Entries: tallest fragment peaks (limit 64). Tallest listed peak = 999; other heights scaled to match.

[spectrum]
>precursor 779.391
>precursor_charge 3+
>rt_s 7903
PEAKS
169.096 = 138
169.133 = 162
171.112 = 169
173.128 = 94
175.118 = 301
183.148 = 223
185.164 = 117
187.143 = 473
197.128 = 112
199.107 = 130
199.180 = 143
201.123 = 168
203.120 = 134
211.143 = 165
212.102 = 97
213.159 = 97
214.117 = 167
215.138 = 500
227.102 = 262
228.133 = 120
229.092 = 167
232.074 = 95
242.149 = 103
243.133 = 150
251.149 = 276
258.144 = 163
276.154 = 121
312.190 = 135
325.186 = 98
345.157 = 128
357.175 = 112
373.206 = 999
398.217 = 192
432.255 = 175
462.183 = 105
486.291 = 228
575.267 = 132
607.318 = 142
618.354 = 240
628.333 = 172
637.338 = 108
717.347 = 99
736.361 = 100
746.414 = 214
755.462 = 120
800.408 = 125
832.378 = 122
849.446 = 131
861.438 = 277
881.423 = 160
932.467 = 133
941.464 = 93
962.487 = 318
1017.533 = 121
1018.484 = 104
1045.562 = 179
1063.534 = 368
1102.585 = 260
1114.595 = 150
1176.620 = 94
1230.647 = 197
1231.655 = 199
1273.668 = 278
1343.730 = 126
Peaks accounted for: 203.120: a2 | 258.144: y2-H2O | 276.154: y2 | 373.206: y3 | 462.183: b4 | 486.291: y4 | 575.267: b5 | 755.462: y7 | 1114.595: y10
Likeliest peptide: VMC(+57.02)AILENYQTEEGIVIPEK
Probability correct: 0.90
Elemental formula: C102H166N24O34S2
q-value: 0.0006
Protein's organism: Sparus aurata
Precursor neutral mass: 2335.151 Da
Order taken from the database: V1-A4, L6-Q10, T11-E13, G14-V16, E19-K20

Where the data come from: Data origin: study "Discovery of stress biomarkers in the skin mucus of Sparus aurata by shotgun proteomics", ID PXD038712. Biological source: Sparus aurata. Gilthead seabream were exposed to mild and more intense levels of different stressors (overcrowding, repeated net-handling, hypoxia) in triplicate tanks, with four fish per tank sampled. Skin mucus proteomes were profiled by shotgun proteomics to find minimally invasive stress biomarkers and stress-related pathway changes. Conditions of this sample: material: skin mucus; treatment: hypoxia. The proteins underwent trypsin digestion. The instrument in this experiment was Q Exactive.